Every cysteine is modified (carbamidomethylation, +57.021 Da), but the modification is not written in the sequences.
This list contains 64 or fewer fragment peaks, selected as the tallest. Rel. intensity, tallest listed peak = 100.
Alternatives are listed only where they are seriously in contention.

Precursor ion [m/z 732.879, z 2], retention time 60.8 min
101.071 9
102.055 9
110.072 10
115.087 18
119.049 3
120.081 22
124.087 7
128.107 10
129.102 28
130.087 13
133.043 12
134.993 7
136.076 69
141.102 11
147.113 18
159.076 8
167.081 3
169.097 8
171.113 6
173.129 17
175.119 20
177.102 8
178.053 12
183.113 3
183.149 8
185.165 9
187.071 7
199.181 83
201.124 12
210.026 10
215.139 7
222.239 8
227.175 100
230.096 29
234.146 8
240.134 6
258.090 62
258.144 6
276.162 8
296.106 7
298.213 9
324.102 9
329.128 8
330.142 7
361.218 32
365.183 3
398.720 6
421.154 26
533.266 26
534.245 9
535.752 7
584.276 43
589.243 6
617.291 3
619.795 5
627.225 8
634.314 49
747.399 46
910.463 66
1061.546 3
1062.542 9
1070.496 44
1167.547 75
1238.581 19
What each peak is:
ion	m/z
b2	227.175
a2	199.181
y10	1167.547
imm(Y)	136.076
y8	910.463
int. PC	258.090
y6	634.314
y7	747.399
y9	1070.496
y10(2+)	584.276
y3	361.218
int. PC-CO	230.096
y5	533.266
int. PCY	421.154
y1	175.119
y11	1238.581
imm(C(cam))	133.043
int. AP-CO	141.102
b3	298.213
int. CY	324.102
int. AP	169.097
int. TG	159.076
int. APC	329.128
int. LT	215.139
int. CY-CO	296.106
y9(2+)	535.752
y11(2+)	619.795
y6-NH3	617.291
Suggested sequence: LLAPCYLTGDSVR (prob. 99%)
Monoisotopic mass: 1463.7443 Da
Share of listed intensity explained: 72%
Residues the ladder does not order: G9-D10, S11-V12

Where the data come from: The material is from Homo sapiens. The sample: material: colon tissue; method: LC-MS/MS, Q Exactive HF. Note that fragmentation was by HCD.